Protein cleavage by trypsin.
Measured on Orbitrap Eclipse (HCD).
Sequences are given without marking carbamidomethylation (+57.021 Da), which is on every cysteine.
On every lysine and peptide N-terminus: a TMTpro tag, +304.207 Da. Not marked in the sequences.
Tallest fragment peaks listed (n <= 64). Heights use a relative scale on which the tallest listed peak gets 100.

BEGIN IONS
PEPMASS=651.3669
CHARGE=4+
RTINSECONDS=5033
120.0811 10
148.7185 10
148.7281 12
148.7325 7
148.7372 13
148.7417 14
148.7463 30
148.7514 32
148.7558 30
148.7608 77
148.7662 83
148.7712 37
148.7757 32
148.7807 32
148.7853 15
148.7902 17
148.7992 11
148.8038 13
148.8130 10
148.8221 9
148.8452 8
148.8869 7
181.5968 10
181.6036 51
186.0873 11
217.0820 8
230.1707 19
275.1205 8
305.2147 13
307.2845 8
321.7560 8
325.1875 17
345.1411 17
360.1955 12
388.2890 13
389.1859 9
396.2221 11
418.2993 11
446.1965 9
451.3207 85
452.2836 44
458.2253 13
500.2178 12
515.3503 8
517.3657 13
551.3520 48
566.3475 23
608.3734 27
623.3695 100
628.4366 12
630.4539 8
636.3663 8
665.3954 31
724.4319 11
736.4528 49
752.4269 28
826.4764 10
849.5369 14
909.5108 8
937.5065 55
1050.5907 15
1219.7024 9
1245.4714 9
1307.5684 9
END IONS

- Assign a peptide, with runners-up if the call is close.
  FVGGSGQISEQIM(+15.99)VLLGDK (very high)

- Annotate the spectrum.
  451.3207 y1 | 566.3475 y2 | 623.3695 y3 | 736.4528 y4 | 849.5369 y5 | 452.2836 b1 | 551.3520 b2 | 608.3734 b3 | 665.3954 b4 | 752.4269 b5 | 937.5065 b7 | 1050.5907 b8 | 724.4319 a5 | 909.5108 a7 | 345.1411 internal-SEQ | 360.1955 internal-IM(+15.99)V | 389.1859 internal-QIM(+15.99) | 458.2253 internal-QISE | 120.0811 Imm-F | 305.2147 cleaved tag

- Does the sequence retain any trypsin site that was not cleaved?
  Missed sites: 0.

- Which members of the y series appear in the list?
  y1, y2, y3, y4 and y5.

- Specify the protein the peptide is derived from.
  Amine oxidase [flavin-containing] A (Maoa, Q64133), residues 219 to 237.

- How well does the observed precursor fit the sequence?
  Since the calculated m/z is 651.3656, the error works out to +2.0 ppm.